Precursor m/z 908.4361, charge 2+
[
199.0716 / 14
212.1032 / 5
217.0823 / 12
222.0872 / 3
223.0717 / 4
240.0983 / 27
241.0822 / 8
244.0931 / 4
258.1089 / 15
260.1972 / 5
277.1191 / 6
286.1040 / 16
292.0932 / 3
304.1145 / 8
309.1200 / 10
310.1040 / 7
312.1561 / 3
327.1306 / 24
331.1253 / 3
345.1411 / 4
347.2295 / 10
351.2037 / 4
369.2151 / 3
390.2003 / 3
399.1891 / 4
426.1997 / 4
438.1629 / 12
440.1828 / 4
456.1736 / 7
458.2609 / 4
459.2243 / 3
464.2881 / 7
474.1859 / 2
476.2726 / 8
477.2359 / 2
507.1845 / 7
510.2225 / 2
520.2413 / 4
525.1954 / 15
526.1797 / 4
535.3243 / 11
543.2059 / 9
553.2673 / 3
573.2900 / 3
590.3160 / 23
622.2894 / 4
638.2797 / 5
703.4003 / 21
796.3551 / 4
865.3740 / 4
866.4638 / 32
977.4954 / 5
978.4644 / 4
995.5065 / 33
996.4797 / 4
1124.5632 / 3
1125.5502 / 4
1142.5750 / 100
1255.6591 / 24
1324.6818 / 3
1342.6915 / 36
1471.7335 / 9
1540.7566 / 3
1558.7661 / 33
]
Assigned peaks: {"y2 +IK": 260.1972, "y3 +S": 347.2295, "y4 +E": 476.2726, "y5 +N": 590.3160, "y6 +L": 703.4003, "y7 +Y": 866.4638, "y8 +E": 995.5065, "y9 +F": 1142.5750, "y10 +I": 1255.6591, "y11 +S": 1342.6915, "y12 +E": 1471.7335, "y13 +S": 1558.7661, "b2 +EQ": 258.1089, "b3 +S": 345.1411, "b4 +E": 474.1859, "y4-H2O": 458.2609, "y5-NH3": 573.2900, "y8-H2O": 977.4954, "y9-H2O": 1124.5632, "y9-NH3": 1125.5502, "y11-H2O": 1324.6818, "y13-H2O": 1540.7566, "b2-H2O": 240.0983, "b2-NH3": 241.0822, "b3-H2O": 327.1306, "b4-H2O": 456.1736, "b5-H2O": 543.2059, "int(SE-H2O)": 199.0716, "int(SE)": 217.0823, "int(NE)": 244.0931, "int(FE)": 277.1191, "int(SES-H2O)": 286.1040, "int(SES)": 304.1145, "int(NES)": 331.1253, "int(IFE)": 390.2003, "int(FEY)": 440.1828, "int(ESIF)": 477.2359, "int(EYLN)": 520.2413, "int(IFEY)": 553.2673}
Candidate peptides:
1. EQSESIFEYLNESIK: 99%
Molecular formula: C80H122N18O30 | Theoretical neutral mass: 1814.8574 Da | Bonds covered: 12 of 14 | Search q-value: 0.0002 | Organism: Saccharomyces cerevisiae | Precursor neutral mass: 1814.858 Da | Residues the ladder does not order: E1-Q2, I14-K15

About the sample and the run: Species sampled: Saccharomyces cerevisiae. Sample conditions: material: affinity pull-down eluate. Proteins were cut into peptides with trypsin. The measurements were made on Orbitrap Fusion Lumos. The peak lists were processed by MaxQuant, which moves fragments of known charge to their 1+ m/z.